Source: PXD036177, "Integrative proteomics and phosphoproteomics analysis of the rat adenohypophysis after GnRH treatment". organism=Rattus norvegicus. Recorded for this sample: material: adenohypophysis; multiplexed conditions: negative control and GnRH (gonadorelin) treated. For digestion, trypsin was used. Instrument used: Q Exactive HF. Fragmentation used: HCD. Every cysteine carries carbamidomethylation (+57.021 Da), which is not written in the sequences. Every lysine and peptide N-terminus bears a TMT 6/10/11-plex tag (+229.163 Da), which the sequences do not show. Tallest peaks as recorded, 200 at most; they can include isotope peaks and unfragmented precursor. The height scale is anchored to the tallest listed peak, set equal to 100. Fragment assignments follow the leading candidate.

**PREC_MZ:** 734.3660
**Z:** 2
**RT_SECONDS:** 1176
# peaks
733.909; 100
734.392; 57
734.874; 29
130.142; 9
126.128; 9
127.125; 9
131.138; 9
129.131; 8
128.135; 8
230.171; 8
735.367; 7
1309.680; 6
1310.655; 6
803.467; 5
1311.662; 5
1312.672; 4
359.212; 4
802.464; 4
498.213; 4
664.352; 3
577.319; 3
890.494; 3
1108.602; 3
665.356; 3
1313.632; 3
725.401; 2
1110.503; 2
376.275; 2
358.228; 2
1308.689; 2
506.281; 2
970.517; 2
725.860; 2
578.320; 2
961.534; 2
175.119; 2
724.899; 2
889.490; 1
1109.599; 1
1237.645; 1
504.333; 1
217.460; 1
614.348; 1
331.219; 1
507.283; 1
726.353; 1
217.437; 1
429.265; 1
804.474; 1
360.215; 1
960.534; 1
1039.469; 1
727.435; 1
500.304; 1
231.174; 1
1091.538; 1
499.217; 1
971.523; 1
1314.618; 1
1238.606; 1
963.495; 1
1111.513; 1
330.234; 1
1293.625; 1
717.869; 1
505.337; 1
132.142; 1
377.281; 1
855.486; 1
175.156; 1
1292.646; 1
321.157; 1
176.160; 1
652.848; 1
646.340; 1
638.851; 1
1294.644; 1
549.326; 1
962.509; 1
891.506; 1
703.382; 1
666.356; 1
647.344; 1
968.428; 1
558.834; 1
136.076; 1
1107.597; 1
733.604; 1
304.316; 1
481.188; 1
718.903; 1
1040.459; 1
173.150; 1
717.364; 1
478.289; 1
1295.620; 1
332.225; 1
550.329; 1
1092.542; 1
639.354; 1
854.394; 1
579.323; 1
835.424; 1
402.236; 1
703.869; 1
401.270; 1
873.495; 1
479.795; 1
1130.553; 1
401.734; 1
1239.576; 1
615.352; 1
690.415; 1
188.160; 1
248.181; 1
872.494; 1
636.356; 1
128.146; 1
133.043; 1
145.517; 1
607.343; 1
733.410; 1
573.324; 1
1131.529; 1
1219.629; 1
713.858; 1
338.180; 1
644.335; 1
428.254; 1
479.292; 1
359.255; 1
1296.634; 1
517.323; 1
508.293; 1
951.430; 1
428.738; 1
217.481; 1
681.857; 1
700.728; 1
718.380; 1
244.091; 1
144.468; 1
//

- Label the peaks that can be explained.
  - 126.128: reporter
- 127.125: reporter
- 128.135: reporter
- 129.131: reporter
- 130.142: reporter
- 131.138: reporter
- 132.142: reporter 13C
- 133.043: imm. C(cam)
- 136.076: imm. Y
- 175.119: y1
- 230.171: cleaved tag
- 231.174: cleaved tag 13C
- 321.157: y2-NH3
- 330.234: a1
- 338.180: y2
- 358.228: b1
- 401.270: a2
- 429.265: b2
- 481.188: y3-NH3
- 498.213: y3
- 499.217: y3 13C
- 500.304: b3
- 614.348: b4
- 615.352: b4 13C
- 725.860: precursor-NH3++
- 727.435: b5
- 854.394: y6
- 855.486: b6
- 968.428: y7
- 970.517: b7
- 971.523: b7 13C
- 1039.469: y8
- 1110.503: y9
- 1111.513: y9 13C
- 1130.553: b8
- 1293.625: b9

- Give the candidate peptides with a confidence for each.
  QAANLQDCYR
Confidence: 0.99
Alternative assignments: none found

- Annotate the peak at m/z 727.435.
  The m/z 727.435 peak is b5, meaning the first 5 residues (QAANL), charge 1+.

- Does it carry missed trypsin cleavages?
  No site was missed.

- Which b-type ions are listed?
  b1, b2, b3, b4, b5, b6, b7, b8 and b9.

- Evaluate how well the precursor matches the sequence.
  Calculation gives m/z 734.3642, hence an error of +2.4 ppm.